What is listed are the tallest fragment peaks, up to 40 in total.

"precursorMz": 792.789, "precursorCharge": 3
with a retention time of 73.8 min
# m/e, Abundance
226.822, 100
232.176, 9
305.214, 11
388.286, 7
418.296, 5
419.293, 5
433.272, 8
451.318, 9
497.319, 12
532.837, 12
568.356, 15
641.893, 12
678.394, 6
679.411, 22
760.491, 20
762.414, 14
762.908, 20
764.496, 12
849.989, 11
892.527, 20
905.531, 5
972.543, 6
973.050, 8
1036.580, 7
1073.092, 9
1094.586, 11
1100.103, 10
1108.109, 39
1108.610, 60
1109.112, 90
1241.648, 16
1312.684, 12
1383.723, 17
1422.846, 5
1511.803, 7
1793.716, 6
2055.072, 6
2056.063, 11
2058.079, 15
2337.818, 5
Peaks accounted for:
678.394 → y6
892.527 → y8 +TI
1094.586 → y10 +SD
1241.648 → y11 +F
1312.684 → y12 +A
1383.723 → y13 +A
972.543 → y15++ +K[TMTpro]Q
433.272 → b1 +[TMTpro]-Q
497.319 → b3++ +K[TMTpro]Q
532.837 → b4++ +A
568.356 → b5++ +A
641.893 → b6++ +F
849.989 → b10++
973.050 → b12++ +FV
305.214 → tag ion
Best hit: [TMTpro]-QK[TMTpro]QAAFSDTIFVVGTR (99%)
Modified residues: a TMTpro tag on the N-terminus and a TMTpro tag on K2; Backbone bonds with an ion: 8 of 15; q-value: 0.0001

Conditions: Protein cleavage by trypsin. The instrument used was Orbitrap Fusion Lumos.